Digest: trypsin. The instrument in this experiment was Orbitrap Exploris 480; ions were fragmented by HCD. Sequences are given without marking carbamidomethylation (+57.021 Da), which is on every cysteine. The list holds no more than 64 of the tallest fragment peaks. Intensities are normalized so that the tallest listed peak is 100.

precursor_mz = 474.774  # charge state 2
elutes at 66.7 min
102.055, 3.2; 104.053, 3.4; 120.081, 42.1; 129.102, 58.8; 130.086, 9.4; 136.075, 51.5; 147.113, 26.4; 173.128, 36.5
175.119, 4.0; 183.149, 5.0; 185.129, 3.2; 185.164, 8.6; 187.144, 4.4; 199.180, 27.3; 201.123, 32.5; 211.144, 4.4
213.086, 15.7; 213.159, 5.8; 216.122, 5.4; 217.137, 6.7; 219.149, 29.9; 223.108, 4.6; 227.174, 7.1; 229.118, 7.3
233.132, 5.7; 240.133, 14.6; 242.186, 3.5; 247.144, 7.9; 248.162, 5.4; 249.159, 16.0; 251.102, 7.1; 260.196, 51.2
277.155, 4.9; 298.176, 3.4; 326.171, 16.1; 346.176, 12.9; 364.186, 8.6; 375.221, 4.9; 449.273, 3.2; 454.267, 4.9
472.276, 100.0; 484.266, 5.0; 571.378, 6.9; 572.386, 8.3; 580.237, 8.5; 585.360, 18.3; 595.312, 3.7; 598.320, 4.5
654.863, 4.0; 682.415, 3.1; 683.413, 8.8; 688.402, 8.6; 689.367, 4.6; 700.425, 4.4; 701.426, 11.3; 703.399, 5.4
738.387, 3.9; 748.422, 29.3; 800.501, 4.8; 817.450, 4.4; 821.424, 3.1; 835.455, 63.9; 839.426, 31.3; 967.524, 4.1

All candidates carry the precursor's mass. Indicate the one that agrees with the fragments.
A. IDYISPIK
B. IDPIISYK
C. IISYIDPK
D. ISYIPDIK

D.

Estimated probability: 99%
Peak labels: y1-H2O 129.102; y1-NH3 130.086; immonium Y 136.075; y1 147.113; a2 173.128; int. IP-CO 183.149; b2 201.123; int. IP 211.144; int. PD 213.086; int. SY-CO 223.108; int. DI 229.118; y2-H2O 242.186; int. YI-CO 249.159; int. SY 251.102; y2 260.196; int. YI 277.155; int. IPD 326.171; b3-H2O 346.176; b3 364.186; y3 375.221; y4-H2O 454.267; y4 472.276; y5 585.360; y6 748.422; y7-H2O 817.450; y7 835.455